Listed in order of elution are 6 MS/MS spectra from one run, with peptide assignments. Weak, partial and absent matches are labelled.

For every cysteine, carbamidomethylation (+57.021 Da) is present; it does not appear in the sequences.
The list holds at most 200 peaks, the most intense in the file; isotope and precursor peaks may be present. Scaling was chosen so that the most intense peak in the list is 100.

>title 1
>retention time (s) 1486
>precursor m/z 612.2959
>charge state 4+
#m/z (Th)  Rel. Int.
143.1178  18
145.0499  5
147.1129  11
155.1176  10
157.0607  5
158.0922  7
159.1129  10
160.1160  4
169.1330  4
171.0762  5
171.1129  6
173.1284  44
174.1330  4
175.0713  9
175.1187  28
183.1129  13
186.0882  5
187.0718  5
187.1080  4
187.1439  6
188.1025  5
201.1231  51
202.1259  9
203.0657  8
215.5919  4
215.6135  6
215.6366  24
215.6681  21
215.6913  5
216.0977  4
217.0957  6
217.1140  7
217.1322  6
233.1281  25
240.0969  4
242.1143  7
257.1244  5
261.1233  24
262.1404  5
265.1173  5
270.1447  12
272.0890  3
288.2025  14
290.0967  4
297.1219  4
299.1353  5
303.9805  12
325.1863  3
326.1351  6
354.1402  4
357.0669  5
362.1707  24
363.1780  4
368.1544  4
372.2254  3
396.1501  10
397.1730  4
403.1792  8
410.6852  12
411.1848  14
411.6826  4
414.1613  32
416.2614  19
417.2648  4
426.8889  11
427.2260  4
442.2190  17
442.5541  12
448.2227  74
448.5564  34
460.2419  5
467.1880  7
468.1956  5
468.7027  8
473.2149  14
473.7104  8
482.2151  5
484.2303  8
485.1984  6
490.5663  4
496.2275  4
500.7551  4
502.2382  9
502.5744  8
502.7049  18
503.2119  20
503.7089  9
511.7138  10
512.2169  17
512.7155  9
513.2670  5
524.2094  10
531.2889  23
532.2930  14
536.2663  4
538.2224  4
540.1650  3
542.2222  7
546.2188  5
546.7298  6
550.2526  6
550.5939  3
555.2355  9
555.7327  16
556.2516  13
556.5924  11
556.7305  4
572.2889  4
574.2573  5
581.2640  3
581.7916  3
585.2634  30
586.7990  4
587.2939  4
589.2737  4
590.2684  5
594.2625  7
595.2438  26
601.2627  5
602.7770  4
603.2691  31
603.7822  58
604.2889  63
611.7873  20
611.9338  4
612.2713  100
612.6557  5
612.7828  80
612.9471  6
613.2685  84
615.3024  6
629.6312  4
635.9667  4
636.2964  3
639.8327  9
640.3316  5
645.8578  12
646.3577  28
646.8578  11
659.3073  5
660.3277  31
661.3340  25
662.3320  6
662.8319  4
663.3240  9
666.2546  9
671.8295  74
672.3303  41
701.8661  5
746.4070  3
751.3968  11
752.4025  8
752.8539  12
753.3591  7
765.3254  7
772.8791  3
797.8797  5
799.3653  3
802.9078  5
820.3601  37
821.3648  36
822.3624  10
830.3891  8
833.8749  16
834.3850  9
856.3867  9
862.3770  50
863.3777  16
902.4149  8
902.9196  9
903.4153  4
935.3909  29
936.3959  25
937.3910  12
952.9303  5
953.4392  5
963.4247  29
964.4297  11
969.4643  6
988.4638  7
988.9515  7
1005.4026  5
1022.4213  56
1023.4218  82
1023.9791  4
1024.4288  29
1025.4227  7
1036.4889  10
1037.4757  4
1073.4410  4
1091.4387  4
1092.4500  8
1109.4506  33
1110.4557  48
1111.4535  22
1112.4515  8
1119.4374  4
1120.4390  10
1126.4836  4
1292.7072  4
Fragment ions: no ion series assigned
Hits: no peptide assigned
Several fragments fit a peptide of similar m/z: LSSDCEDQIR (2+, m/z 611.77): 175.1187 y1, 201.1231 b2, 288.2025 y2, 403.1792 b4, 416.2614 y3, 531.2889 y4, 660.3277 y5, 820.3601 y6, 935.3909 y7, 1022.4213 y8, 1109.4506 y9

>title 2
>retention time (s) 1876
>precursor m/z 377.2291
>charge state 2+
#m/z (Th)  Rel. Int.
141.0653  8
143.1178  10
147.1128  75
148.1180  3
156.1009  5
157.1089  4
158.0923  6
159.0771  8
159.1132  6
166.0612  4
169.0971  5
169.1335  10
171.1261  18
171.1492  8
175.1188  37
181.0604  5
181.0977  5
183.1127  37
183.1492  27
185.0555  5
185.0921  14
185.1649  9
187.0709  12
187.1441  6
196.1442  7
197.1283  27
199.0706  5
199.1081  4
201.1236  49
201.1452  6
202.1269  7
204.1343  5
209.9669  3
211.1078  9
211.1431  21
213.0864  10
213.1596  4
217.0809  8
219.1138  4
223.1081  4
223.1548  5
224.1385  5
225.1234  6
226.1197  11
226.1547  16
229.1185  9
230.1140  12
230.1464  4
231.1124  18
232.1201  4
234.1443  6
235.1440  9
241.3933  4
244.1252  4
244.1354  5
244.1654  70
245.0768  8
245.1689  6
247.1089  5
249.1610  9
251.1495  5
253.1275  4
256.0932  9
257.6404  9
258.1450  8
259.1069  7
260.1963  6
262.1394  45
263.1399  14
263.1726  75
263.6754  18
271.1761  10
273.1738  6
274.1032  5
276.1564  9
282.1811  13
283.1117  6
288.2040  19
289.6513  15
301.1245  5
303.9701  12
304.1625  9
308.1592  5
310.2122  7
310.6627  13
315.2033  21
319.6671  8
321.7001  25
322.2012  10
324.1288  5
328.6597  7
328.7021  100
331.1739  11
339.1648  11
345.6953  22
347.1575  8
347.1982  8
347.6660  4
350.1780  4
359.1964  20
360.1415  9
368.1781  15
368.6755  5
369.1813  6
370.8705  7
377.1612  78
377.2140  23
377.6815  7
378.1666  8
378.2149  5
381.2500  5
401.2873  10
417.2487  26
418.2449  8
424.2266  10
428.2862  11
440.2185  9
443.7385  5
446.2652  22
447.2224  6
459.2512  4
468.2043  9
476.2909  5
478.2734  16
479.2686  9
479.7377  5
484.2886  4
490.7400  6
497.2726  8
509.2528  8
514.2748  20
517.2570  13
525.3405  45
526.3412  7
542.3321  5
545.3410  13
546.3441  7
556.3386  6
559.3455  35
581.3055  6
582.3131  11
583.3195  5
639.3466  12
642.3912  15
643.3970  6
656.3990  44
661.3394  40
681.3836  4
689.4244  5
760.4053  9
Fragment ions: 147.1128 y1, 244.1654 y2, 315.2033 y3, 428.2862 y4, 525.3405 y5, 263.1726 y5++, 229.1185 b2, 226.1547 y2-H2O, 211.1078 b2-H2O, 308.1592 b3-H2O, 201.1236 a2, 282.1811 internal PLA, 310.2122 internal VPL, 381.2500 internal VPLA, 148.1180 y1 iso1, 202.1269 a2 iso1, 245.1689 y2 iso1, 263.6754 y5++ iso1, 526.3412 y5 iso1
Hits: {"EVPLAPK": "low"}
Looks chimeric with: VGESVFHTTR (3+, m/z 378.20): 175.1188 y1, 377.2140 y3, 514.2748 y4, 661.3394 y5, 760.4053 y6

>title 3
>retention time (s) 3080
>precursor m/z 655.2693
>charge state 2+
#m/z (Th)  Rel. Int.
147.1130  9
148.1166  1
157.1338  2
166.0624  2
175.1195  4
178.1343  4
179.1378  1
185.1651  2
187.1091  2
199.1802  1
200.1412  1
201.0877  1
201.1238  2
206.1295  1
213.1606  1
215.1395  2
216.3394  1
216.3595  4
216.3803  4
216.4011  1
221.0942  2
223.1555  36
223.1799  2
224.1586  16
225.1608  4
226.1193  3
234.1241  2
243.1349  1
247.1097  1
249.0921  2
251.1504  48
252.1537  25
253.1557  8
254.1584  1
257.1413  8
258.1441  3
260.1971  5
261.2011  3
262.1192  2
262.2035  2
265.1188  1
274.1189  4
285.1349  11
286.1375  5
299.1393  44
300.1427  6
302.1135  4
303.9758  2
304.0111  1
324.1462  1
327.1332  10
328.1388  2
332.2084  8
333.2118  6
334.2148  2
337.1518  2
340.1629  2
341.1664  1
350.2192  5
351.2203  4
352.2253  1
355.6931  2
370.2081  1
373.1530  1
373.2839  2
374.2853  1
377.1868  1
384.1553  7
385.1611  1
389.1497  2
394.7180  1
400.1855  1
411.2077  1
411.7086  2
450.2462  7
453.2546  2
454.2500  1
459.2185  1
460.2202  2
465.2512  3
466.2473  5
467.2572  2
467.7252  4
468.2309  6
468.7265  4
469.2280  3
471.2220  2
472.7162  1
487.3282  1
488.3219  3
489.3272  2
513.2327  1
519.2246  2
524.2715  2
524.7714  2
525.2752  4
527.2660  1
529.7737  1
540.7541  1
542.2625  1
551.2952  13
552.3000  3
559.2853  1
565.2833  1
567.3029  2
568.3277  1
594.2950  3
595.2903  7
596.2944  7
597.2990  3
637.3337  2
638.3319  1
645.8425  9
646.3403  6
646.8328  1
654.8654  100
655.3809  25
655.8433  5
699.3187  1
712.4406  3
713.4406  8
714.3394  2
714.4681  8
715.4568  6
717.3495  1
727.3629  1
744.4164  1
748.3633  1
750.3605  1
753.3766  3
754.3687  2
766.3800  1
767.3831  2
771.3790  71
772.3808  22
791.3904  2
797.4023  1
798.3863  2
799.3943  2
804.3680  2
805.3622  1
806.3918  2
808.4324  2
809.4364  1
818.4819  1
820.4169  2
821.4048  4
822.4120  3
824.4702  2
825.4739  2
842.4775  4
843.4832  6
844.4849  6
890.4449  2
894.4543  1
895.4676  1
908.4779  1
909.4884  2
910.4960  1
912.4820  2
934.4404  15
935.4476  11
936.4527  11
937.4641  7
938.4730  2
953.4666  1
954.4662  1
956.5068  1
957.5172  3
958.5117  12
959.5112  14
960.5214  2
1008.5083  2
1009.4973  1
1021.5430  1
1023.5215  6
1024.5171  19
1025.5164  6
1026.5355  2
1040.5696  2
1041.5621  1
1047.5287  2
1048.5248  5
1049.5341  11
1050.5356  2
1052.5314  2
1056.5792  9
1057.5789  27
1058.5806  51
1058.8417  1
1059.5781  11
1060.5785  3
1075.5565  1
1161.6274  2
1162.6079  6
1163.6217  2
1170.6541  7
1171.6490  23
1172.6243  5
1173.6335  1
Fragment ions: no ion series assigned
Hits: unidentified

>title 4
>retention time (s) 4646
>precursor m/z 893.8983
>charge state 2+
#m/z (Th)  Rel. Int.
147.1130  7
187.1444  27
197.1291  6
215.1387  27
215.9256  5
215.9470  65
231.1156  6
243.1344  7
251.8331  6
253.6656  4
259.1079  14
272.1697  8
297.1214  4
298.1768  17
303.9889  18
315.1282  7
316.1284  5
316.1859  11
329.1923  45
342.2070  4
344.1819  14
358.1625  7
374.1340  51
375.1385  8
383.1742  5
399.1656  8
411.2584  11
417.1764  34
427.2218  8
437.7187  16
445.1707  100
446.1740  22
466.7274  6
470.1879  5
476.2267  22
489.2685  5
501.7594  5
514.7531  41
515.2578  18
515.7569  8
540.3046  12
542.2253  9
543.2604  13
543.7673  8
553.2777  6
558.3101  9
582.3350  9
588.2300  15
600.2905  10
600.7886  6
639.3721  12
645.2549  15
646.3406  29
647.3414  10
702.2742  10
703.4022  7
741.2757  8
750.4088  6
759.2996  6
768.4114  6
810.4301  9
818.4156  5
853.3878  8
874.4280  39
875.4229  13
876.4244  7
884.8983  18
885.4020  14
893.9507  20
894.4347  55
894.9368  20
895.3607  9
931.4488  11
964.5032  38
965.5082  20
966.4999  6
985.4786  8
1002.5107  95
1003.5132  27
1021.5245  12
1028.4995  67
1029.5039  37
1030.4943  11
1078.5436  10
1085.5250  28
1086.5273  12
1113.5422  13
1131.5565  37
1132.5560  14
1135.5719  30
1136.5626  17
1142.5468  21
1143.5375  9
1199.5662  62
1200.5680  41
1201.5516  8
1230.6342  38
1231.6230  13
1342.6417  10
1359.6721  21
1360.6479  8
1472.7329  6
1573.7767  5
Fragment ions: no ion series assigned
Hits: no confident match
Several fragments fit a peptide of similar m/z: TITLEVEPSDTIENVK (2+, m/z 894.47): 147.1130 y1, 215.1387 b2, 316.1859 b3, 489.2685 y4, 558.3101 b5, 703.4022 y6, 1002.5107 y9, 1131.5565 y10, 1359.6721 y12

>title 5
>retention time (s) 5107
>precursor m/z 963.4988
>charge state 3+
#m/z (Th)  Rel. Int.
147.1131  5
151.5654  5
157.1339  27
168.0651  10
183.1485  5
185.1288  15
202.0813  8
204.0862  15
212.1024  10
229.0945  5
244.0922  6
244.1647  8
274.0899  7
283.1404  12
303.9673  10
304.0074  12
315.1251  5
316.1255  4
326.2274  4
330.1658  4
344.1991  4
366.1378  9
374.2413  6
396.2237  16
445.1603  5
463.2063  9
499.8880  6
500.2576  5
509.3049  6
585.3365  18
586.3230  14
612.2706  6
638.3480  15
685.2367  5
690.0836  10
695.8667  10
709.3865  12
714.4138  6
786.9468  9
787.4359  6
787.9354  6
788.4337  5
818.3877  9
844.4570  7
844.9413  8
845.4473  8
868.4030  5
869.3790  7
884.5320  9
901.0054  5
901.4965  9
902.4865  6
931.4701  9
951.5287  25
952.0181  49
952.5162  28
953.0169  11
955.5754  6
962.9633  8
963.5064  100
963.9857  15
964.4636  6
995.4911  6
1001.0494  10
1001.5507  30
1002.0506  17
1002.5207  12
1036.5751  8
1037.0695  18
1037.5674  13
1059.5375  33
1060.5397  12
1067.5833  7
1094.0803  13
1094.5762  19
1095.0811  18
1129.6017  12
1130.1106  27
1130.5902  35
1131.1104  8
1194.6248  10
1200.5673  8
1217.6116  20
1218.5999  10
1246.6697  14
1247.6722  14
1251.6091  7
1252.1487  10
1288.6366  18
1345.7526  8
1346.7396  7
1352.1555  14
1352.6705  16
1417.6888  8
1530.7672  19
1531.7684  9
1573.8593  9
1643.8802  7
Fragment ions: no ion series assigned
Hits: no reliable match

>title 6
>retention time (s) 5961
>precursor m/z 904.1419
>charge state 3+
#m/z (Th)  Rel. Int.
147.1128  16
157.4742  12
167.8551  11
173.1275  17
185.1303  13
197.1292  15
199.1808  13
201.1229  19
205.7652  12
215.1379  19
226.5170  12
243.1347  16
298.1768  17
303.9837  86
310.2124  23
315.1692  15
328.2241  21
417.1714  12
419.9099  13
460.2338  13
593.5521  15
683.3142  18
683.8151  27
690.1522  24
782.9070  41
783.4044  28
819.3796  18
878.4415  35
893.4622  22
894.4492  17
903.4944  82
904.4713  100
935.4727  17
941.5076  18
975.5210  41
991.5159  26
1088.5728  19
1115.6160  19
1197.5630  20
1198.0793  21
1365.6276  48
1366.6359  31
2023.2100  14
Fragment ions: no ion series assigned
Hits: none found

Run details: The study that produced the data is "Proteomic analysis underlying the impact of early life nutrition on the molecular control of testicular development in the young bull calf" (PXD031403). Species: Bos taurus. Conditions of this sample: material: testes parenchyma. Digestion enzyme: trypsin. Mass spectrometer: Q Exactive. Fragmentation method: HCD.